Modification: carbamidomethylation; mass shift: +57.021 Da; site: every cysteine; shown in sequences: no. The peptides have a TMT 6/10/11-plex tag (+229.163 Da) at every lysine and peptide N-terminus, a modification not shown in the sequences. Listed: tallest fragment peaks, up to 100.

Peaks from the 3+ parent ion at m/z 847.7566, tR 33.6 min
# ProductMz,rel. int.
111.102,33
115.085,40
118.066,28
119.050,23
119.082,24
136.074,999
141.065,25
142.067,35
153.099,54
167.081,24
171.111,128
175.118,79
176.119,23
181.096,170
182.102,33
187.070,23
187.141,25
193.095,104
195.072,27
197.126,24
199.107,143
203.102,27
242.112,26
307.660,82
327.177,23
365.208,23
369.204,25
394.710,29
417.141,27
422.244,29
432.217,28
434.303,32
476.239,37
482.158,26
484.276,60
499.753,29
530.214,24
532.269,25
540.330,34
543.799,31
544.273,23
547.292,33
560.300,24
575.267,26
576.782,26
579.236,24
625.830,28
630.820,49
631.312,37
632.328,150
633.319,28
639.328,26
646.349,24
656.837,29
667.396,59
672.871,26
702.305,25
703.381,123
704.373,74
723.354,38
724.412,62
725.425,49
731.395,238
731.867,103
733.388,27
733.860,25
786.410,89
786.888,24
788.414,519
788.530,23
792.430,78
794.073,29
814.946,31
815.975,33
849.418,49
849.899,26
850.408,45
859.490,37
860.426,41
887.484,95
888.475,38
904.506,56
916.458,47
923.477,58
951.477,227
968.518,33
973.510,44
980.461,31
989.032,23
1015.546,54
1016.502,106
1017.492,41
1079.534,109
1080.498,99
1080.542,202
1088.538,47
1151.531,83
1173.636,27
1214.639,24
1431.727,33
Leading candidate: M(+15.99)PSAVGYQPTLATEM(+15.99)GTLQER - 99%
Elemental formula: C105[13C]4H178N27[15N]O37S2
Calculated mass: 2540.2454 Da
Mass error: +1.0 ppm
Explained intensity: 57%
Protein: ATP synthase subunit beta, chloroplastic (atpB, A0A0S2IDH6)
Residues: 282-302
Order not shown by the fragments: M1-A4, P9-L11, T13-E14, M15-G16, T17-L18, Q19-E20
Annotation: 175.118 y1+; 432.217 y3+; 646.349 y5+; 850.408 y7+; 1080.498 y9+; 1151.531 y10+; 731.867 y13++; 632.328 b4+; 731.395 b5+; 788.414 b6+; 951.477 b7+; 1079.534 b8+; 786.410 y7-CH4SO+; 1016.502 y9-CH4SO+; 723.354 y13-NH3++; 786.888 y14-H2O++; 667.396 b5-CH4SO+; 724.412 b6-CH4SO+; 887.484 b7-CH4SO+; 923.477 a7+; 171.111 internal AV; 181.096 internal PT-H2O; 199.107 internal PT; 484.276 internal PTLAT; 136.074 immonium Y

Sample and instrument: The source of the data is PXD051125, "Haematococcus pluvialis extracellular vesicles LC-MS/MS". The sample: organism: Haematococcus pluvialis; material: extracellular vesicles from culture medium; treatment: high light (350 µmol/m2/s) and sodium acetate (45 mM) stress; extract: exosome protein extraction kit, tryptic peptides; method: TMT labelling, HPLC fractionation, LC-MS/MS. The enzyme used for digestion was trypsin.